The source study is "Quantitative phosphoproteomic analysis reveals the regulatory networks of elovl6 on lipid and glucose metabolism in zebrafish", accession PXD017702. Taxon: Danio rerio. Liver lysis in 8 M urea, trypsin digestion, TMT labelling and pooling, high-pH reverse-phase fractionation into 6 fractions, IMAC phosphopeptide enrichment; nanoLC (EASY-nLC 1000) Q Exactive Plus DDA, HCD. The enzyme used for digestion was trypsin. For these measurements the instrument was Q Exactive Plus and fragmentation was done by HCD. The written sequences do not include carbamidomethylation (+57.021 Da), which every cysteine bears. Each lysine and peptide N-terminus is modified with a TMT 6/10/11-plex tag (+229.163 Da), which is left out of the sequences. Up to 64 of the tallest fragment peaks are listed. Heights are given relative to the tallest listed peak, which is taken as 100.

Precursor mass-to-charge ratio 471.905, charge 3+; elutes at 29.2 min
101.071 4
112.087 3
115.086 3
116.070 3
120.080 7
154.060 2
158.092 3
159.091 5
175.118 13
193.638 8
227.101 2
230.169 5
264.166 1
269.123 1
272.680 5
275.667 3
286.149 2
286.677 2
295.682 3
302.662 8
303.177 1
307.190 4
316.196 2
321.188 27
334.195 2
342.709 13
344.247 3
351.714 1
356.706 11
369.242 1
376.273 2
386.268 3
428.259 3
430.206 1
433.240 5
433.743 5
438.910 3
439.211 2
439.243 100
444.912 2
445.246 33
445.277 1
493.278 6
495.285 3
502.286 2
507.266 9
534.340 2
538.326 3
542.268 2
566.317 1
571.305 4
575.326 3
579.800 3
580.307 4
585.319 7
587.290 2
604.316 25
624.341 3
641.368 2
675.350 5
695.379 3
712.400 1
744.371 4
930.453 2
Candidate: RWS[Phospho]APGFQR
Estimated probability: 99%
Mods: phosphorylation on S3
Calculated monoisotopic mass: 1412.6917 Da
Backbone bonds with an ion: 7 of 8
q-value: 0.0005
Protein: Ataxin-1-like (atxn1l, E7FB74)
Precursor neutral mass: 1412.693 Da
Peak identities: 439.243 [precursor-H3PO4³⁺] | 321.188 [b3-H3PO4²⁺] | 604.316 [y5] | 175.118 [y1] | 356.706 [b4-H3PO4²⁺] | 507.266 [y4] | 193.638 [b1²⁺] | 302.662 [y5²⁺] | 120.080 [immonium F] | 433.743 [b6-H3PO4²⁺] | 675.350 [y6] | 159.091 [immonium W] | 230.169 [intact tag] | 571.305 [b8-H3PO4²⁺] | 744.371 [y7-H3PO4] | 101.071 [immonium Q] | 158.092 [y1-NH3] | 386.268 [b1] | 112.087 [immonium R-NH3] | 286.677 [b2²⁺] | 930.453 [y8-H3PO4] | 587.290 [y5-NH3] | 286.149 [y2-NH3] | 641.368 [b3-H3PO4] | 430.206 [PGFQ internal] | 712.400 [b4-H3PO4] | 303.177 [y2]